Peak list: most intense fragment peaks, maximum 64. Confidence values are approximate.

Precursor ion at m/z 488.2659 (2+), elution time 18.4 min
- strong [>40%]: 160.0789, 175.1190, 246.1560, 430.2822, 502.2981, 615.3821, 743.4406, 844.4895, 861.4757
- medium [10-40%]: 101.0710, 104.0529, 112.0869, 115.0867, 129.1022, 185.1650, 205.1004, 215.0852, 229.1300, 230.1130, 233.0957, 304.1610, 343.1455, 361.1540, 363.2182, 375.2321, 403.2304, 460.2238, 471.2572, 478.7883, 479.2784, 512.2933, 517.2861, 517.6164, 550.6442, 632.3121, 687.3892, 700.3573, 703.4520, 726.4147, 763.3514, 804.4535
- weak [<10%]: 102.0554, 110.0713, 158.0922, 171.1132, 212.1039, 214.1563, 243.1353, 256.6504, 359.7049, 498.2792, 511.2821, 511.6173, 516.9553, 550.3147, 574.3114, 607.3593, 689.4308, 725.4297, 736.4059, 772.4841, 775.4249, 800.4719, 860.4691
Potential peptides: {"MTQLVVER": "90%"}
Molecular formula: C41H74N12O13S
Calculated mass: 974.5219 Da
Cleavages seen: 7 of 7
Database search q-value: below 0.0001
Protein: Prepilin-type N-terminal cleavage/methylation domain-containing protein (Amuc_1524, B2ULF8)
Position in protein: 170-177
Taxon: Akkermansia muciniphila
Observed mass: 974.517 Da
Order not fixed by the main ion series: none
Marked peaks:
ion	m/z
imm. Q	101.0710
imm. E	102.0554
imm. M	104.0529
imm. R-NH3	112.0869
y(1)-NH3	158.0922
y(1)	175.1190
a(2)	205.1004
int(TQ-H2O)	212.1039
b(2)-H2O	215.0852
int(TQ)	230.1130
b(2)	233.0957
y(2)	304.1610
b(3)-H2O	343.1455
b(3)	361.1540
y(6)-H2O++	363.2182
y(3)	403.2304
y(4)	502.2981
y(5)	615.3821
y(6)-H2O	725.4297
y(6)-NH3	726.4147
y(6)	743.4406
y(7)	844.4895

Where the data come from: The sample analysed here came from Akkermansia muciniphila ATCC BAA-835. Conditions of this sample: strain: MucT (ATCC BAA-835); material: cells; medium: basal medium; treatment: vehicle control; time: 12 h. The digest was prepared with trypsin. Tandem mass spectra were obtained on Orbitrap Exploris 480 by means of HCD fragmentation.